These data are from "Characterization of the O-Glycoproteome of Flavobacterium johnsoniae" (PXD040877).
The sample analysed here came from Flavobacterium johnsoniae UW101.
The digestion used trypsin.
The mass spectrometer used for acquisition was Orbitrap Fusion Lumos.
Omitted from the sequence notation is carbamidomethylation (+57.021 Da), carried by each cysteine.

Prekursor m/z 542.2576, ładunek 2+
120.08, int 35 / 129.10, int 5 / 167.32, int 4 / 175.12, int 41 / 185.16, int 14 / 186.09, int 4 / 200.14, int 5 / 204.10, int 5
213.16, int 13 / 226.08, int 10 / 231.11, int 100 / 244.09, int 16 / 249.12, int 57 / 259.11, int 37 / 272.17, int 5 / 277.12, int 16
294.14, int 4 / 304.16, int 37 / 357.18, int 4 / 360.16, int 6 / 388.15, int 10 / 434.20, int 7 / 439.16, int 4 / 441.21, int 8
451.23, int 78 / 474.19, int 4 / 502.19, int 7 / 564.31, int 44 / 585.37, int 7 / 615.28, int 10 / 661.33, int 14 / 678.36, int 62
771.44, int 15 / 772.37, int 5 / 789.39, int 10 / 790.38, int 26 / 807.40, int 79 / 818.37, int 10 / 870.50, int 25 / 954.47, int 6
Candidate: EFENLFER (confidence 0.99)
Mods: none
Theoretical neutral mass: 1082.5033 Da
Error: -2.4 ppm
Bond coverage: 7 of 7
From protein: NADH-quinone oxidoreductase subunit D (nuoD, A5FKI7)
Position in protein: 205-212
Precursor neutral mass: 1082.501 Da
Matched peaks:
m/z 175.12: y1 +R
m/z 304.16: y2 +E
m/z 451.23: y3 +F
m/z 564.31: y4 +L
m/z 678.36: y5 +N
m/z 807.40: y6 +E
m/z 954.47: y7 +F
m/z 277.12: b2 +EF
m/z 434.20: y3-NH3
m/z 661.33: y5-NH3
m/z 789.39: y6-H2O
m/z 790.38: y6-NH3
m/z 259.11: b2-H2O
m/z 388.15: b3-H2O
m/z 502.19: b4-H2O
m/z 615.28: b5-H2O
m/z 249.12: a2
m/z 226.08: internal EN-H2O
m/z 244.09: internal EN
m/z 357.18: internal ENL
m/z 120.08: imm(F)